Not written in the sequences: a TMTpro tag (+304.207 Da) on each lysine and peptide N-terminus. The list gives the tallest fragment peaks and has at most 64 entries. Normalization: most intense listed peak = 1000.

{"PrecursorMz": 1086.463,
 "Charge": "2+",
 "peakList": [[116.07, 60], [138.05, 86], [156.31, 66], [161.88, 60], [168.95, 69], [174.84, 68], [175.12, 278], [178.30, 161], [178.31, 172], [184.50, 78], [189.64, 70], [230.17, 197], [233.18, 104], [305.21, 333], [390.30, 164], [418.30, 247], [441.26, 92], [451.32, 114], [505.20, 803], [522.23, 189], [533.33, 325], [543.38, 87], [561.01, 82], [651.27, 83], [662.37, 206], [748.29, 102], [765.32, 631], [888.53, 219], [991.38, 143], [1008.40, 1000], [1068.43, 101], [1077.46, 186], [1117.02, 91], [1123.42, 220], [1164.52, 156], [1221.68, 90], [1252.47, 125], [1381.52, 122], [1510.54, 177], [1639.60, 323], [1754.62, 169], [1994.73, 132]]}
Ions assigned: 1008.40 -> y8 | 505.20 -> y3-NH3 | 765.32 -> y6 | 305.21 -> whole tag | 533.33 -> b2 | 1639.60 -> y13 | 175.12 -> y1 | 418.30 -> b1 | 1123.42 -> y9 | 662.37 -> b3 | 522.23 -> y3 | 1077.46 -> precursor-H2O²⁺ | 1510.54 -> y12 | 1754.62 -> y14 | 390.30 -> a1 | 1164.52 -> b7 | 991.38 -> y8-NH3 | 1252.47 -> y10 | 1381.52 -> y11 | 748.29 -> y6-NH3 | 651.27 -> y4
ID: LDEEEEDNEGGEW[Dioxidation]ER (90%)
Elemental formula: C82[13C]7H131N21[15N]2O40 | Theoretical neutral mass: 2170.9099 Da | Intensity explained: 73% | Cleavages seen: 11 of 14 | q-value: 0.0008 | Precursor neutral mass: 2170.911 Da

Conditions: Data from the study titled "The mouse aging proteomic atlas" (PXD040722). Species: Mus musculus. The sample: strain: C57BL/6J; genotype: wild type; mixed in run: ages 6, 15, 24 and 30 months. Digested with trypsin. The experiment used Orbitrap Fusion Lumos as its mass spectrometer.